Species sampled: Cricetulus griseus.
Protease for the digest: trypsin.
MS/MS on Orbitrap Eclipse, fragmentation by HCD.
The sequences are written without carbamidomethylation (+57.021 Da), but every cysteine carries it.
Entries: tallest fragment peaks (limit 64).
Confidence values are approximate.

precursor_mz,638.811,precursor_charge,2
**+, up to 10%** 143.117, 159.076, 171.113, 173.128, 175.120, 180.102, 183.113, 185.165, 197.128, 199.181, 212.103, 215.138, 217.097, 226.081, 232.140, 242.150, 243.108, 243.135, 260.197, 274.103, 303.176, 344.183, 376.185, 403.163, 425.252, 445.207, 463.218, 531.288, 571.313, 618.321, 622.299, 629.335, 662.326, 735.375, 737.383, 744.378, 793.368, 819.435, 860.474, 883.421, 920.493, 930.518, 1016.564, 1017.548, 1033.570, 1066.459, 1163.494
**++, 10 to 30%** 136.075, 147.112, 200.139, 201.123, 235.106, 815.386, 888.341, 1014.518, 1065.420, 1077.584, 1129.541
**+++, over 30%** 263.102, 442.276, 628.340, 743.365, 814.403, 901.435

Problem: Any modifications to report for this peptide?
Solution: Nope.

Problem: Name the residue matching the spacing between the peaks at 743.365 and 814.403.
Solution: Gap 71.038: alanine (A), residue mass 71.037.

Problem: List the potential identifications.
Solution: FDISADGEPLGR 99%

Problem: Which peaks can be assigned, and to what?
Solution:
| m/z | ion |
|---|---|
| 143.117 | int. LG-CO |
| 159.076 | int. SA |
| 171.113 | int. LG |
| 173.128 | int. IS-CO |
| 175.120 | y1+ |
| 183.113 | int. IS-H2O |
| 201.123 | int. IS |
| 232.140 | y2+ |
| 235.106 | a2+ |
| 263.102 | b2+ |
| 274.103 | int. SAD |
| 376.185 | b3+ |
| 425.252 | y4-NH3+ |
| 442.276 | y4+ |
| 445.207 | b4-H2O+ |
| 463.218 | b4+ |
| 571.313 | y5+ |
| 628.340 | y6+ |
| 743.365 | y7+ |
| 814.403 | y8+ |
| 883.421 | y9-H2O+ |
| 901.435 | y9+ |
| 1014.518 | y10+ |
| 1129.541 | y11+ |